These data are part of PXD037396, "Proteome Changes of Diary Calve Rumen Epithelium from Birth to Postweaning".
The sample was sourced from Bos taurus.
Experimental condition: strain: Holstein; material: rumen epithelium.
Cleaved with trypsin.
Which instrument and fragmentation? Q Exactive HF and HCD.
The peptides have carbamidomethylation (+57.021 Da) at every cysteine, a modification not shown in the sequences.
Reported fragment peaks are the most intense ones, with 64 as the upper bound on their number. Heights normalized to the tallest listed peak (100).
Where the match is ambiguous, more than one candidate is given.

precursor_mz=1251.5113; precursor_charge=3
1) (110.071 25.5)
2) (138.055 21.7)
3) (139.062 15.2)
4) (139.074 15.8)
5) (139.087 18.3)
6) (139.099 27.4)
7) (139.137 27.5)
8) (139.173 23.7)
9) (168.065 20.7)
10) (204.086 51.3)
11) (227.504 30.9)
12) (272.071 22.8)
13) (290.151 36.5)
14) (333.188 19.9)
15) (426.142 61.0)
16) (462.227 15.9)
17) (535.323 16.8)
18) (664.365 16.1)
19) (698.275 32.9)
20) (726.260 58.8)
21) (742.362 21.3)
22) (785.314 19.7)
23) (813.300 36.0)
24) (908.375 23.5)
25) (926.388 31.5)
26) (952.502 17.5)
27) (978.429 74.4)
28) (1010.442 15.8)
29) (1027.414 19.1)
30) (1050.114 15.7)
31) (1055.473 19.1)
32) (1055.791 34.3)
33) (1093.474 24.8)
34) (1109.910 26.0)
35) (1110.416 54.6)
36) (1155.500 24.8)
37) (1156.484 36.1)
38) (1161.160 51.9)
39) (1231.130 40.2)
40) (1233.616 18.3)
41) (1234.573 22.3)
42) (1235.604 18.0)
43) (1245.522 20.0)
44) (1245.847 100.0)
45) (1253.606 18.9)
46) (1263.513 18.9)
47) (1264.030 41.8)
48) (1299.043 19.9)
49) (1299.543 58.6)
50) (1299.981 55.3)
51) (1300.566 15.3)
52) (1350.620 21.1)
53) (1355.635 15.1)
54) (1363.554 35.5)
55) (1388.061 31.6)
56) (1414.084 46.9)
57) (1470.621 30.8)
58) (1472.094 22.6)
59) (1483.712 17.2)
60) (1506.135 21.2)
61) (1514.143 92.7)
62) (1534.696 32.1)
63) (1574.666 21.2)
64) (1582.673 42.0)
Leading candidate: CQ[Ammonia-loss]PGYHSLTEAGCRPCSCNPSGSIDECNIETGR
Confidence: 40%
Alternative assignments: none of these (60%)
Observed mass: 3751.512 Da
Ions assigned:
  110.071 imm. H
  272.071 b2
  333.188 y3
  426.142 b4
  462.227 y4
  698.275 a6
  726.260 b6
  813.300 b7
  908.375 b8-H2O
  926.388 b8
  978.429 y8
  1027.414 b9
  1093.474 y9
  1109.910 b19 2+
  1110.416 b19 2+ isotope
  1156.484 b10
  1161.160 y31 3+
  1245.522 prec-H2O 3+
  1245.847 prec-NH3 3+
  1263.513 y22 2+
  1299.043 y23 2+
  1299.543 y23 2+ isotope
  1350.620 y12
  1363.554 y24 2+
  1388.061 b25 2+
  1414.084 y25 2+
  1470.621 y26 2+
  1514.143 y27 2+
  1534.696 y14
  1582.673 y28 2+